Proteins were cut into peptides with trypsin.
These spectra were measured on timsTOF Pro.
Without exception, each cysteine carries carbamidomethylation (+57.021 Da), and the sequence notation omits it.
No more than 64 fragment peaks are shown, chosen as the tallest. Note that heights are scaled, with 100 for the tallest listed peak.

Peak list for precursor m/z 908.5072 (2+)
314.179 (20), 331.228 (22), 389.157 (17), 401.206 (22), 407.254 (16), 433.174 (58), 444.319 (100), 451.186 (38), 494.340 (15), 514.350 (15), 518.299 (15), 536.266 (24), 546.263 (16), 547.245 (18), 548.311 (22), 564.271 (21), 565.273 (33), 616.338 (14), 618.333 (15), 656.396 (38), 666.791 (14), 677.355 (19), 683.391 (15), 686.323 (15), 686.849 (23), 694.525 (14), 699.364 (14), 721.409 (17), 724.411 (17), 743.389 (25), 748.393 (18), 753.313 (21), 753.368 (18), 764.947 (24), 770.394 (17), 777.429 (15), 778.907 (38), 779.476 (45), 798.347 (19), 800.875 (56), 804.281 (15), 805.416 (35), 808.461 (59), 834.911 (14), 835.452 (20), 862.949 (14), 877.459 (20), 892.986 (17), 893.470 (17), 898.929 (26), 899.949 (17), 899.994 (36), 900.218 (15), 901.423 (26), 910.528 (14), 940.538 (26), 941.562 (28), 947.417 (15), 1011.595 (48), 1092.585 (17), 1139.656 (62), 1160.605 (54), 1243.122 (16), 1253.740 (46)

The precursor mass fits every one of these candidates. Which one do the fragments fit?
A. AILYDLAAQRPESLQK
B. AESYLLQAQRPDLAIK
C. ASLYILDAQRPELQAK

B fits best. Looking at matched b and y ions, we get 1 for A, 15 for B and 2 for C.

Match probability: 0.99
Explained peaks: 444.32 y4, 656.40 y6, 1011.60 y9, 1139.66 y10, 764.95 y13²⁺, 808.46 y14²⁺, 451.19 b4, 564.27 b5, 677.36 b6, 805.42 b7, 1160.61 b10, 686.85 b12²⁺, 743.39 b13²⁺, 778.91 b14²⁺, 835.45 b15²⁺, 433.17 b4-H2O, 546.26 b5-H2O, 770.39 b14-NH3²⁺, 899.99 precursor-NH3²⁺, 518.30 internal-YLLQ